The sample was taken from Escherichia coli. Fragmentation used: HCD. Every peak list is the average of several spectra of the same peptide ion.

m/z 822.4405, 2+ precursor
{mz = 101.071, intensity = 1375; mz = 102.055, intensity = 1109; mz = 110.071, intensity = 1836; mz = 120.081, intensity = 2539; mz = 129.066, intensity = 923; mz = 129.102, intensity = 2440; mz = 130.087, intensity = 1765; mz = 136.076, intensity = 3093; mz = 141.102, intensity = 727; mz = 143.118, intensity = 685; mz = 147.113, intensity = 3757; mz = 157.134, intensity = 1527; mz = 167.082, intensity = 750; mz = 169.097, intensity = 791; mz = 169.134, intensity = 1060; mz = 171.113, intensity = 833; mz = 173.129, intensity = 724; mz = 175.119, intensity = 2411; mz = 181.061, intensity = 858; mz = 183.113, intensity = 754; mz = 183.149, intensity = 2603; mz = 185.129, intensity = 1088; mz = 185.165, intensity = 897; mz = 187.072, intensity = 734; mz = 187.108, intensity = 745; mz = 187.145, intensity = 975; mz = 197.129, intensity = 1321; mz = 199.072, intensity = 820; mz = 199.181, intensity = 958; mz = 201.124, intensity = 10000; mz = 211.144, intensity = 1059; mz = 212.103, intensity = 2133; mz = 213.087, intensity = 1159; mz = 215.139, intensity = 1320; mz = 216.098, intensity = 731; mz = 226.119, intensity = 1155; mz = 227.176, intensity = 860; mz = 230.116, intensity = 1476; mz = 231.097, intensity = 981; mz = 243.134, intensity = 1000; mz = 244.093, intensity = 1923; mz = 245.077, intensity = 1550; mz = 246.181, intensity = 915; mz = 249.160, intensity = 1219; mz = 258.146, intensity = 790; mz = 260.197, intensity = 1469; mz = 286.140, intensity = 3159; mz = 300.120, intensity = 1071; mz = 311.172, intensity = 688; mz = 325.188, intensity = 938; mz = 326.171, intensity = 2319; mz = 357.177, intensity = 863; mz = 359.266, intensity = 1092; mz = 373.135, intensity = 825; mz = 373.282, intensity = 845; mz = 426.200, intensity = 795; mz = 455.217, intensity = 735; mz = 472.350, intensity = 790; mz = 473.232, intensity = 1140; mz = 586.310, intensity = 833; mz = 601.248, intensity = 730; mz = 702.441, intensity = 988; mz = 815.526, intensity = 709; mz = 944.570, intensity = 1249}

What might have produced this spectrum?
DIGADEVEITEILVK (0.99)

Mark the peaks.
y1 147.113 | y2 246.181 | y3 359.266 | y4 472.350 | y6 702.441 | y7 815.526 | y8 944.570 | b3 286.140 | b4 357.177 | b6 601.248 | y1-18 129.102 | y1-17 130.087 | a2 201.124 | a3 258.146 | GAD internal 244.093 | GADE internal 373.135 | EITE internal 473.232 | imm. E 102.055